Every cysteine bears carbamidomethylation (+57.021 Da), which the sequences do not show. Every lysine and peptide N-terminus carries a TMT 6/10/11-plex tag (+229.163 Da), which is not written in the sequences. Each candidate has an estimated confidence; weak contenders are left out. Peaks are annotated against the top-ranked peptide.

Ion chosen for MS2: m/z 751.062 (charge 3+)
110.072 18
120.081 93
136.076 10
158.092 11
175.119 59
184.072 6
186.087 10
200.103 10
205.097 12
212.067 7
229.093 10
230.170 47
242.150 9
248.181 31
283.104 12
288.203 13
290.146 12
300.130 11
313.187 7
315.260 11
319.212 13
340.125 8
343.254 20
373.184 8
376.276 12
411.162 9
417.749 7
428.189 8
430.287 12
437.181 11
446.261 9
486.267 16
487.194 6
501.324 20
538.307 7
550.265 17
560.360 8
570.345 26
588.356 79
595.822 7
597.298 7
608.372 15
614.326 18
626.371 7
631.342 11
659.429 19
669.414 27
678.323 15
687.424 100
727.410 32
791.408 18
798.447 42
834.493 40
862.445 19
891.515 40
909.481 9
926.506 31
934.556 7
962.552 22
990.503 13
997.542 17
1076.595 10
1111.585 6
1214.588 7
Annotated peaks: {"immonium F": 120.081, "y1-NH3": 158.092, "y1": 175.119, "int. AN": 186.087, "int. AQ": 200.103, "int. FG": 205.097, "int. NN": 229.093, "intact tag": 230.170, "int. LQ": 242.150, "y2": 290.146, "int. ANN": 300.130, "int. QAL": 313.187, "a1": 315.260, "b1": 343.254, "y3-CH4SO": 373.184, "int. NNAQ": 428.189, "b2": 430.287, "y3": 437.181, "y4-CH4SO": 486.267, "b3": 501.324, "y4": 550.265, "a4": 560.360, "b4-H2O": 570.345, "b4": 588.356, "y5-CH4SO": 614.326, "a5": 659.429, "b5-H2O": 669.414, "y5": 678.323, "b5": 687.424, "y6-CH4SO": 727.410, "y6": 791.408, "y7-CH4SO": 798.447, "b6": 834.493, "y7": 862.445, "b7": 891.515, "y8-CH4SO": 926.506, "a8": 934.556, "b8": 962.552, "y8": 990.503, "y9-CH4SO": 997.542, "b9": 1076.595, "y10-CH4SO": 1111.585}
Ranked matches:
1. ISASVFGANNAQALQLM(ox)DR | 0.99
Modifications: oxidation on M17; Calculated mass: 2250.1630 Da; Matched intensity: 81%; Bond coverage: 17 of 18; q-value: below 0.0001

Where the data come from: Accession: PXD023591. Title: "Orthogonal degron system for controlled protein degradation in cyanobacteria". The specimen is from Synechococcus elongatus PCC 7942 = FACHB-805. Recorded for this sample: strain: PCC 7942; method: TMT labelling, nanoLC-MS/MS Q Exactive HF-X, HCD DDA; mixed conditions: uninduced, 2 h induced, 4 h induced degron system (3 replicates each). The proteins underwent trypsin digestion.